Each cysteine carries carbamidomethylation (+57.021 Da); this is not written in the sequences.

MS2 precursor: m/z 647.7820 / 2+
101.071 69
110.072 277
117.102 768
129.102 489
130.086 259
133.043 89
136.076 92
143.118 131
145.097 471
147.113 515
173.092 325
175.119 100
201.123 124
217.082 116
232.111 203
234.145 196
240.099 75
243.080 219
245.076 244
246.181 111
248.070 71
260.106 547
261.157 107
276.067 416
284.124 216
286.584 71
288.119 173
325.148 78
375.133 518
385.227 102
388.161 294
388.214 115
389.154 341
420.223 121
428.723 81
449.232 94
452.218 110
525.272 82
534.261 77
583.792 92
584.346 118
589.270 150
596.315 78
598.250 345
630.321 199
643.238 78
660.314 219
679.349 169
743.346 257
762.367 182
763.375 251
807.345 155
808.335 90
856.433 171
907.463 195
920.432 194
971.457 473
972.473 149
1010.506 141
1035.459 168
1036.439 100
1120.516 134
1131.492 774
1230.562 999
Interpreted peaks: 147.113 -> y1, 234.145 -> y2, 452.218 -> y4, 589.270 -> y5, 660.314 -> y6, 807.345 -> y7, 920.432 -> y8, 1035.459 -> y9, 598.250 -> y10(2+), 260.106 -> b2, 375.133 -> b3, 129.102 -> y1-H2O, 130.086 -> y1-NH3, 596.315 -> y6-CH4SO, 743.346 -> y7-CH4SO, 856.433 -> y8-CH4SO, 971.457 -> y9-CH4SO, 1131.492 -> y10-CH4SO, 232.111 -> a2, 110.072 -> H immonium, 133.043 -> C(cam) immonium
First choice: VCDLM(ox)AHM(ox)ASK
ID confidence: 0.99
Modifications: oxidation on M5 and oxidation on M8
Elemental formula: C51H87N15O18S3
Calculated monoisotopic mass: 1293.5516 Da
Mass error: -1.6 ppm
Protein: Glyceraldehyde-3-phosphate dehydrogenase (gapdh, Q5XJ10)
Location: 322-332
Organism: Danio rerio
Precursor neutral mass: 1293.549 Da
Order taken from the database: M8-A9

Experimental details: The sample was sourced from Danio rerio. The study tests how loss of Opa1, the gene behind autosomal optic atrophy, affects mitochondrial proteins in vivo, using zebrafish opa1 crispant larvae. Heads of opa1 crispant and buffer-injected control larvae at about 123 hours post fertilisation were compared by label-free proteomics. Sample details: material: larval heads. The digestion used trypsin. Instrument for these spectra: Q Exactive. Processing: isotope clusters collapsed and converted to charge 1; other peaks left as measured.